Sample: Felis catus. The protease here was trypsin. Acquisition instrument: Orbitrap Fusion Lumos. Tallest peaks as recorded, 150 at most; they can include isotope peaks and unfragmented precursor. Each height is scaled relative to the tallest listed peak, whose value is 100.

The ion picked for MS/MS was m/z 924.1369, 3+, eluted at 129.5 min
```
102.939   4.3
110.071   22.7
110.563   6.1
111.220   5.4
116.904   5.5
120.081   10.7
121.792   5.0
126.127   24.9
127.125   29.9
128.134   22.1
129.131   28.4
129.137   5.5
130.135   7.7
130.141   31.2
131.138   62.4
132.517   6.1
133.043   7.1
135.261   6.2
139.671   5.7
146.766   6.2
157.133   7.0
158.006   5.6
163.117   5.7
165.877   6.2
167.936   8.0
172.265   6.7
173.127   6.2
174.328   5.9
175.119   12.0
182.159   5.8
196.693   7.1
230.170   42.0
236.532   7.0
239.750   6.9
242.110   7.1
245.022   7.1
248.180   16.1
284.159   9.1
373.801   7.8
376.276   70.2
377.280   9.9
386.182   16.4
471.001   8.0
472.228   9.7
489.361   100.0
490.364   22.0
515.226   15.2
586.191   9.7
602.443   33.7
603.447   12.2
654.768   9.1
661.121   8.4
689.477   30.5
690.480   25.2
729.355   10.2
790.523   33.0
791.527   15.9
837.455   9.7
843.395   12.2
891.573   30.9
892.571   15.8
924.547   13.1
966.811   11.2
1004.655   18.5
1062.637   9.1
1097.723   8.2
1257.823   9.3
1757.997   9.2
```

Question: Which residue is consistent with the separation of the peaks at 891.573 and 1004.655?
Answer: Gap: 113.082 | Match: leucine or isoleucine (L/I) | Residue mass: 113.084

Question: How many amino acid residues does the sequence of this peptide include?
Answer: It contains 23 residues.

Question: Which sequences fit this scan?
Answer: TFHETLNC(+57.02)C(+57.02)GSSTLSALTTSILK(+229.16)
Certainty: 0.99

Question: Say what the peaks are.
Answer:
376.276 y1
489.361 y2
602.443 y3
689.477 y4
790.523 y5
891.573 y6
1004.655 y7
386.182 b3
515.226 b4
729.355 b6
843.395 b7
110.071 immonium H
120.081 immonium F
133.043 immonium C(cam)
230.170 tag ion
126.127 reporter ion
127.125 reporter ion
128.134 reporter ion
129.131 reporter ion
129.137 reporter ion
130.135 reporter ion
130.141 reporter ion
131.138 reporter ion
377.280 y1 M+1
490.364 y2 M+1
603.447 y3 M+1
690.480 y4 M+1
791.527 y5 M+1
892.571 y6 M+1